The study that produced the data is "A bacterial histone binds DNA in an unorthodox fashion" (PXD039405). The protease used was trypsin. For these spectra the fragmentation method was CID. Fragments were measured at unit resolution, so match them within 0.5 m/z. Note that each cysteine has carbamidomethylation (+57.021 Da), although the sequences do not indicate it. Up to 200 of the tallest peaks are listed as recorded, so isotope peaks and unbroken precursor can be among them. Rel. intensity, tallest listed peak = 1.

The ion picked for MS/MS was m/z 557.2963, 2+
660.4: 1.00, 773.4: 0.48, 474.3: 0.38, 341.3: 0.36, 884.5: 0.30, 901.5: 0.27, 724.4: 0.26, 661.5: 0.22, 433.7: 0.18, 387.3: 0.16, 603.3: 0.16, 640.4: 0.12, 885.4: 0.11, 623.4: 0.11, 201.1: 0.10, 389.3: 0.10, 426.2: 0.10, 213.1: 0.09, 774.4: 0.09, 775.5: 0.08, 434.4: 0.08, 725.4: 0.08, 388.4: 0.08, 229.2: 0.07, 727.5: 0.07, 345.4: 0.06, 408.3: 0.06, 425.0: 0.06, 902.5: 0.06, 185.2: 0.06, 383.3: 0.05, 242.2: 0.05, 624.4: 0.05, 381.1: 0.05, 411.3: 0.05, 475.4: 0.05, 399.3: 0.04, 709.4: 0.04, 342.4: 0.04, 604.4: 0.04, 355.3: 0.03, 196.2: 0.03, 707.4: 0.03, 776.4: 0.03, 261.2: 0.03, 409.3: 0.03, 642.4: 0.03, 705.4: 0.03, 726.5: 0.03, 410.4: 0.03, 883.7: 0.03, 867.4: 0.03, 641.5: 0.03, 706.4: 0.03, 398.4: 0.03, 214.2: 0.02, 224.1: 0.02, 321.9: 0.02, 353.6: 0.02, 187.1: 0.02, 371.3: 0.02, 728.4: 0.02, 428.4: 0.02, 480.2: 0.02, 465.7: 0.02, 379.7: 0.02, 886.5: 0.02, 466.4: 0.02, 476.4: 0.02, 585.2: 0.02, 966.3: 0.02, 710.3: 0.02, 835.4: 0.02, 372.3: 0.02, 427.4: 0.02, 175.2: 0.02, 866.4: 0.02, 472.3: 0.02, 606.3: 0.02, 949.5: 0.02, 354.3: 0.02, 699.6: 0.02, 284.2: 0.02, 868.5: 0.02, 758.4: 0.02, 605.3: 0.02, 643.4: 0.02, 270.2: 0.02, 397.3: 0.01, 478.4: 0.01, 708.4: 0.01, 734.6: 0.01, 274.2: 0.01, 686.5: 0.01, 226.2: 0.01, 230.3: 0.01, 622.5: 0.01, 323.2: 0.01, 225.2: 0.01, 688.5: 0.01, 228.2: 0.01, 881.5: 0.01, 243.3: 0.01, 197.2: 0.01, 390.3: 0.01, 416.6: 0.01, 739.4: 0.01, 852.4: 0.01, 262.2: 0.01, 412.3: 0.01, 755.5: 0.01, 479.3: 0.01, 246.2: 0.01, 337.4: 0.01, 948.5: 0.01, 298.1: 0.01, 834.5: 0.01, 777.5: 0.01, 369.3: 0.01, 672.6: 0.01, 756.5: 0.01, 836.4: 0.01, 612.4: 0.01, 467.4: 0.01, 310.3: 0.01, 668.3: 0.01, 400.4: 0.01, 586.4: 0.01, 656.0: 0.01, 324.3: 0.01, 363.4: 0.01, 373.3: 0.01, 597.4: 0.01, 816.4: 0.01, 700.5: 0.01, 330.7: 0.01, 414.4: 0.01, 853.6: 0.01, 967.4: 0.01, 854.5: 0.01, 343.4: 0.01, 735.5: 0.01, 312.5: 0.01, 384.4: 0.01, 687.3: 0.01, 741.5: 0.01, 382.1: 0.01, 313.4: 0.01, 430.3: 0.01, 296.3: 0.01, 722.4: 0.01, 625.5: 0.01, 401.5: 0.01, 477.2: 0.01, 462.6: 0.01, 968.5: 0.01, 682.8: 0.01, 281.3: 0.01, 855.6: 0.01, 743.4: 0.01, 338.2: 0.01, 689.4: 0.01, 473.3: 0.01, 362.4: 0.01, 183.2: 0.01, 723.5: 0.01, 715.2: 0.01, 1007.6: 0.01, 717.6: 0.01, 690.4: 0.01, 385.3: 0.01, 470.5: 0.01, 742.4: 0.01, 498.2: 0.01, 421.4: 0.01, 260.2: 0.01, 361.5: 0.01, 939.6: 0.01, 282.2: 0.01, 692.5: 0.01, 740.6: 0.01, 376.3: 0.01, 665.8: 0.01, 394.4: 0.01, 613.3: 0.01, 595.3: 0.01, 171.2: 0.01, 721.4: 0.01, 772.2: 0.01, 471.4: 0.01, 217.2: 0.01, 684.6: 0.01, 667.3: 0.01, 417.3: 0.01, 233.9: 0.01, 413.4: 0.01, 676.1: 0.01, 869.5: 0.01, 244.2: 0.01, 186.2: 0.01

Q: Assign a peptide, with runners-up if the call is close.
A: VIQLGESPDR, high, 99%

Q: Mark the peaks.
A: y3 at 387.3, y4 at 474.3, y5 at 603.3, y6 at 660.4, y7 at 773.4, y8 at 901.5, b2 at 213.1, b3 at 341.3, b6 at 640.4, b7 at 727.5, y6-H2O at 642.4, y8-NH3 at 884.5, b6-NH3 at 623.4, b7-H2O at 709.4, a2 at 185.2, y4 isotope at 475.4, y5 isotope at 604.4, b6-NH3 isotope at 624.4, b6 isotope at 641.5, y6-H2O isotope at 643.4, y6 isotope at 661.5, b7-H2O isotope at 710.3, b7 isotope at 728.4, y7 isotope at 774.4, y8-NH3 isotope at 885.4, y8 isotope at 902.5

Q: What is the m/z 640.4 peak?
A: For m/z 640.4, the assignment is b6: the first 6 residues (VIQLGE), charge 1+.